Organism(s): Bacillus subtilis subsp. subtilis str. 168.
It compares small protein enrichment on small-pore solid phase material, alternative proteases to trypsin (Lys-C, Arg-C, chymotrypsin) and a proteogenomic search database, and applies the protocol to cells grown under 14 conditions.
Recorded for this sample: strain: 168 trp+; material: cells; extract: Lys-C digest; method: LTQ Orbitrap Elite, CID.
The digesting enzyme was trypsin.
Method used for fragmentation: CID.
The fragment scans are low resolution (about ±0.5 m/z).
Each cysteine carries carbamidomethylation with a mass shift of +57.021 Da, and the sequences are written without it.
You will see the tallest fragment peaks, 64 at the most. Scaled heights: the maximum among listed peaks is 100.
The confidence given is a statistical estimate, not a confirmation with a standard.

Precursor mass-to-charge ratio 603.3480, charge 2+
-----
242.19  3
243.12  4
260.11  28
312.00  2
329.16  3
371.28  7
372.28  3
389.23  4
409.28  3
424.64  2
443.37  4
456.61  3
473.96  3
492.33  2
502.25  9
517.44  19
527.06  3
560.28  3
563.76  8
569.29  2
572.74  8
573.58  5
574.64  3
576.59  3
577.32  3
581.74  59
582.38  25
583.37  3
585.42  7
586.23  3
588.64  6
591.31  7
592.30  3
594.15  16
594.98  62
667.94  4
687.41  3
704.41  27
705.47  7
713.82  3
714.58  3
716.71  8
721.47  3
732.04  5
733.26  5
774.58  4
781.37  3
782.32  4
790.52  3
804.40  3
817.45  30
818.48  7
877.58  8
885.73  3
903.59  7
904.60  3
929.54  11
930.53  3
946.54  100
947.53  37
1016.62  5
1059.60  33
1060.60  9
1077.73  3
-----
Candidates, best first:
  [Carbamyl]-ERYIVLELK	likely
Observed mass: 1204.681 Da
Annotation: 242.19 -> y_2-H2O; 260.11 -> y_2; 329.16 -> b_2; 371.28 -> y_3-H2O; 389.23 -> y_3; 492.33 -> b_3; 502.25 -> y_4; 517.44 -> y_8 2+; 577.32 -> a_4; 594.15 -> precursor-H2O 2+; 687.41 -> b_5-NH3; 704.41 -> b_5; 705.47 -> b_5 isotope; 714.58 -> y_6; 817.45 -> b_6; 818.48 -> b_6 isotope; 877.58 -> y_7; 929.54 -> b_7-NH3; 930.53 -> b_7-NH3 isotope; 946.54 -> b_7; 947.53 -> b_7 isotope; 1016.62 -> y_8-NH3; 1059.60 -> b_8; 1060.60 -> b_8 isotope